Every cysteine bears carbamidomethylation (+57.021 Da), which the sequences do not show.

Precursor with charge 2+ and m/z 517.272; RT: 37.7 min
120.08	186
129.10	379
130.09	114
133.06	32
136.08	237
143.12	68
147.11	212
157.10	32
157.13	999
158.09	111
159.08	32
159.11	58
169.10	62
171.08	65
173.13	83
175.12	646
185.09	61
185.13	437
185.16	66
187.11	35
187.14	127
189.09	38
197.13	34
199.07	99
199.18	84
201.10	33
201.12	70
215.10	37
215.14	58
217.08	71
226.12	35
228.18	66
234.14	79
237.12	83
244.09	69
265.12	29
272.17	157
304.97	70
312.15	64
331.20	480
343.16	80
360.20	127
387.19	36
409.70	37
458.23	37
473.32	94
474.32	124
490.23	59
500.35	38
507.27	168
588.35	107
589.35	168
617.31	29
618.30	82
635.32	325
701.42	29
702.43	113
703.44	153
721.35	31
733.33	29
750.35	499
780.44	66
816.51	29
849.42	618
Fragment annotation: 120.08 (Imm-F) | 157.13 (a2) | 158.09 (y1-NH3) | 175.12 (y1) | 185.13 (b2) | 187.11 (internal VD-CO) | 215.10 (internal VD) | 244.09 (internal DQ) | 360.20 (y3) | 490.23 (y4-NH3) | 507.27 (y4) | 618.30 (y5-NH3) | 635.32 (y5) | 733.33 (y6-NH3) | 750.35 (y6) | 849.42 (y7)
Sequence: AIVDQFGQR (99%)
Mods: none
Monoisotopic mass: 1032.5352 Da
Protein: Rab proteins geranylgeranyltransferase component A 1 (Chm, Q9QXG2)
Location: 430-438

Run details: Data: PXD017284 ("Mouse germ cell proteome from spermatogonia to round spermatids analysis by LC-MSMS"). Source organism: Mus musculus. Sample details: material: male germ cells; fraction: fraction 2. The digesting enzyme was trypsin. These are HCD spectra acquired on Q Exactive HF.